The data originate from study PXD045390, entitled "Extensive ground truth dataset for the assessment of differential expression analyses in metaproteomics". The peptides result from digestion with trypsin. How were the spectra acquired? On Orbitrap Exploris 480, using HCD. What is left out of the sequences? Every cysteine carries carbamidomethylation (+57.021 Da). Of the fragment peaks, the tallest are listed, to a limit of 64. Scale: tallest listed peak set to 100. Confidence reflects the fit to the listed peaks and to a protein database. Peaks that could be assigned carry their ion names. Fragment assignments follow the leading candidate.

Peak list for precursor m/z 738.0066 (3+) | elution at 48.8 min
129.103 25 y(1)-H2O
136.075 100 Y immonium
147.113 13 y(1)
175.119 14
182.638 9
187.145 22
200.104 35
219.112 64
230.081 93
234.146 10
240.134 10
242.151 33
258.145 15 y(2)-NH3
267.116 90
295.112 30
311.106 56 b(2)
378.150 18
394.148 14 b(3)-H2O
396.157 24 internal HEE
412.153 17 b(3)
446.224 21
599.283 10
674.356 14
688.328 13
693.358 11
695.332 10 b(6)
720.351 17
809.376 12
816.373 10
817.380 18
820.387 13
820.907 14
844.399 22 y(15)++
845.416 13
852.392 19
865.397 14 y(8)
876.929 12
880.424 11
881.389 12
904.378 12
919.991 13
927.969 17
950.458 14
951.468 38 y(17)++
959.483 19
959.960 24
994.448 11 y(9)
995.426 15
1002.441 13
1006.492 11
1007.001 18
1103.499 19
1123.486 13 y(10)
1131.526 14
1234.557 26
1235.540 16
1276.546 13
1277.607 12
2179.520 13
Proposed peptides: {"YM[Oxidation]TIAVEKHEEGPSAM[Oxidation]MQK": "uncertain", "YM[Oxidation]TIAVEKHEEGPSAMM[Oxidation]QK": "uncertain"}
These differ only in where the modification sits.